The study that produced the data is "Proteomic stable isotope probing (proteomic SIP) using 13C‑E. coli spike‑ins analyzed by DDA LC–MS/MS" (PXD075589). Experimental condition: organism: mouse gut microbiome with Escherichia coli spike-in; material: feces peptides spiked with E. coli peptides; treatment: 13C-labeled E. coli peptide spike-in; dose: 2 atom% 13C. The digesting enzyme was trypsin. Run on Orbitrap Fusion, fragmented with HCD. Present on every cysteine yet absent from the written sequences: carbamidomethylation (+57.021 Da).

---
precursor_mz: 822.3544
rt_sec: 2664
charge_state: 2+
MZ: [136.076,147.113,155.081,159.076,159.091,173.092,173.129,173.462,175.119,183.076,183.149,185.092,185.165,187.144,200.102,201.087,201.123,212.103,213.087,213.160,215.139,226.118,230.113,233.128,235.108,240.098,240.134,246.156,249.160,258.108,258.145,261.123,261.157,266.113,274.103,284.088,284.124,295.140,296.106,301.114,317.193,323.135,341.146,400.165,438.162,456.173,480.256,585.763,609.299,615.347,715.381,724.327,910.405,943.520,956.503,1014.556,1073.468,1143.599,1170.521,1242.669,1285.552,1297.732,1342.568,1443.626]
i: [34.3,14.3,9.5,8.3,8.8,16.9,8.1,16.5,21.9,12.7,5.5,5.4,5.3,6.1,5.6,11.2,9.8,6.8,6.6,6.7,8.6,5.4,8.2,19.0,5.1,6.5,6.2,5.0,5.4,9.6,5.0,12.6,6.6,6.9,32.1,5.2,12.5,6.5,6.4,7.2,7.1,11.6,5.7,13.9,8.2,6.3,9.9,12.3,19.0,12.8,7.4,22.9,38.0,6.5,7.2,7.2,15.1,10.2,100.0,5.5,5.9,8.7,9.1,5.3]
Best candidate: EATGDPYWDEYAAR, almost certain
Intensity explained: 64% | Bond coverage: 12 of 13 | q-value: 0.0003 | Neutral mass: 1642.694 Da
Fragment annotation:
  136.076 immonium Y
  159.076 internal-TG
  159.091 immonium W
  173.092 a2+
  175.119 y1+
  183.076 b2-H2O+
  185.092 internal-DP-CO
  201.087 b2+
  212.103 internal-ATG-H2O
  213.087 internal-DP
  230.113 internal-ATG
  233.128 internal-PY-CO
  235.108 internal-YA
  246.156 y2+
  261.123 internal-PY
  274.103 internal-TGD
  284.124 b3-H2O+
  317.193 y3+
  341.146 b4-H2O+
  456.173 b5-H2O+
  480.256 y4+
  585.763 y9++
  609.299 y5+
  724.327 y6+
  910.405 y7+
  1073.468 y8+
  1170.521 y9+
  1285.552 y10+
  1342.568 y11+
  1443.626 y12+